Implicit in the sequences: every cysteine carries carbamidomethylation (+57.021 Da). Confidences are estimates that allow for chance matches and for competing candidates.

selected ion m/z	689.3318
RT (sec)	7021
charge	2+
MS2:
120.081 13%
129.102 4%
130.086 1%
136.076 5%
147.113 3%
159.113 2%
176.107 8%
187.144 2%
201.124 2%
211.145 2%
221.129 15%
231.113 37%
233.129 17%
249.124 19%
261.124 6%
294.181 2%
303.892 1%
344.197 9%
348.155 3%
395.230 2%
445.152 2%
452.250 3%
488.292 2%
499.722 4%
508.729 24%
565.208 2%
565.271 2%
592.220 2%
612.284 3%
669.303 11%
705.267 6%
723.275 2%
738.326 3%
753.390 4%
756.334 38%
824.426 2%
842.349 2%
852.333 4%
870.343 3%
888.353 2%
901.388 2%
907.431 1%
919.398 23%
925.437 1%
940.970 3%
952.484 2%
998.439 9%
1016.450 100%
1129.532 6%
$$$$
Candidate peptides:
  FTIPYSGCGTFK [99%]
Chemical formula: C64H92N14O18S | Mass error: +4.0 ppm | Explained intensity: 87% | From protein: Scavenger receptor cysteine-rich domain-containing protein DMBT1 (DMBT1, Q9UGM3) | Residues: 2173-2184 | Protein's organism: Homo sapiens | Observed mass: 1376.649 Da | Order not shown by the fragments: F1-T2
Peak annotations: 147.11 -> y1; 294.18 -> y2; 395.23 -> y3; 452.25 -> y4; 612.28 -> y5; 669.30 -> y6; 756.33 -> y7; 919.40 -> y8; 1016.45 -> y9; 508.73 -> y9++; 1129.53 -> y10; 565.27 -> y10++; 249.12 -> b2; 129.10 -> y1-H2O; 130.09 -> y1-NH3; 738.33 -> y7-H2O; 901.39 -> y8-H2O; 998.44 -> y9-H2O; 499.72 -> y9-H2O++; 231.11 -> b2-H2O; 344.20 -> b3-H2O; 221.13 -> a2; 211.15 -> int. IP; 233.13 -> int. PY-CO; 261.12 -> int. PY; 348.16 -> int. PYS; 565.21 -> int. PYSGC; 120.08 -> immonium F; 136.08 -> immonium Y

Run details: The sample was prepared from Homo sapiens. Recorded for this sample: material: stimulated saliva; extract: LysC and trypsin digest; method: nano-LC C18 reversed phase, Q Exactive HF, top12 DDA HCD. The technique used to fragment the peptides was HCD.